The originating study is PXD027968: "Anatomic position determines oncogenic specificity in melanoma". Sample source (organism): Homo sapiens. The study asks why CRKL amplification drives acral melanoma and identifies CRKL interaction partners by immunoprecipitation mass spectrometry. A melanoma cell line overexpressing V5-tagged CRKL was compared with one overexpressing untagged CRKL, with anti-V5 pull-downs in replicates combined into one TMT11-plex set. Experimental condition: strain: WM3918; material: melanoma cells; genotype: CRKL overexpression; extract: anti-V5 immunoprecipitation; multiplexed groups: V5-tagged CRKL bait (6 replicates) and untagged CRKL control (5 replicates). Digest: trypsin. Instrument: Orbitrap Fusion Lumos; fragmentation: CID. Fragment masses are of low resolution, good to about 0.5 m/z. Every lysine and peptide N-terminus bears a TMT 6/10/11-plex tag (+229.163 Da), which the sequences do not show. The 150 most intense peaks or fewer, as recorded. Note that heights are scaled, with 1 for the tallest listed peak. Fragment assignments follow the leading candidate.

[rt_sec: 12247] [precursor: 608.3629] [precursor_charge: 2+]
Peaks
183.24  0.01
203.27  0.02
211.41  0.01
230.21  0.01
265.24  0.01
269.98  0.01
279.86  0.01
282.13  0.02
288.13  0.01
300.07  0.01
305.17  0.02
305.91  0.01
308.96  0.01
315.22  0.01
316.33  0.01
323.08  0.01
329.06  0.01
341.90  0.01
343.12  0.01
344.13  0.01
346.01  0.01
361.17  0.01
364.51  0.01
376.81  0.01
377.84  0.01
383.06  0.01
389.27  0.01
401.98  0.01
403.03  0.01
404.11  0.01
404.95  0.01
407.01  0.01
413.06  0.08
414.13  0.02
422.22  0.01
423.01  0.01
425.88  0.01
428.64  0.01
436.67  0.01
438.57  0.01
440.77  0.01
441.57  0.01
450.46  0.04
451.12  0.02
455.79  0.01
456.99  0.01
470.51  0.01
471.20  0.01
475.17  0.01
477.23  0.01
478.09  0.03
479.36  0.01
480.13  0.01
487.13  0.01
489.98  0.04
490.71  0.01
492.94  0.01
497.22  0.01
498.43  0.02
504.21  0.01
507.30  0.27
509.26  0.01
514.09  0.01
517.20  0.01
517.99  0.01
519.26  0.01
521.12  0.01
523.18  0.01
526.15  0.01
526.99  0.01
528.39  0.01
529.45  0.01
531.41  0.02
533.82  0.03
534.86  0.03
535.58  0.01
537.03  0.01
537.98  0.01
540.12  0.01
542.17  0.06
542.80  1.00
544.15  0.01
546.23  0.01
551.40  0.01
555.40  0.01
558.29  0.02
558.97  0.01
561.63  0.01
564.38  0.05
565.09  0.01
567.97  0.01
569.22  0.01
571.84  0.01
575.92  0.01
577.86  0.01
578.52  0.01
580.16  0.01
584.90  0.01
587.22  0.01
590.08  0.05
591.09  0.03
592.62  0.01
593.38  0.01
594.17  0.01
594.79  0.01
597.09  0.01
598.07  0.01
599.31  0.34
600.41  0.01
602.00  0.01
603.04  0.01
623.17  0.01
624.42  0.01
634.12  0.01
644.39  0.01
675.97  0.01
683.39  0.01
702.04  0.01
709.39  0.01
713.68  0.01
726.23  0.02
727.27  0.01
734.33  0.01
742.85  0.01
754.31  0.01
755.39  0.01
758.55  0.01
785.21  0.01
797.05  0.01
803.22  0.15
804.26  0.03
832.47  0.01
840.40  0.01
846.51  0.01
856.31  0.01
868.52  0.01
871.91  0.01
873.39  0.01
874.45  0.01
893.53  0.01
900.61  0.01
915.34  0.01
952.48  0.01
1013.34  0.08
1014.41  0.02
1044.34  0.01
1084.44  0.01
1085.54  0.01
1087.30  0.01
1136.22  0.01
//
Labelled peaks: 413.06 y4, 414.13 y4 iso1, 599.31 prec-H2O^2+, 726.23 y7, 727.27 y7 iso1, 803.22 b5, 804.26 b5 iso1, 1013.34 b7, 1014.41 b7 iso1
Candidates, best first:
  LFPDTPLAL	99%
Mass error: -0.1 ppm
Matched intensity: 23%
Protein's organism: Homo sapiens
Observed mass: 1214.711 Da
Stretches of unproven order: L1-F2, P3-T5, P6-L7, A8-L9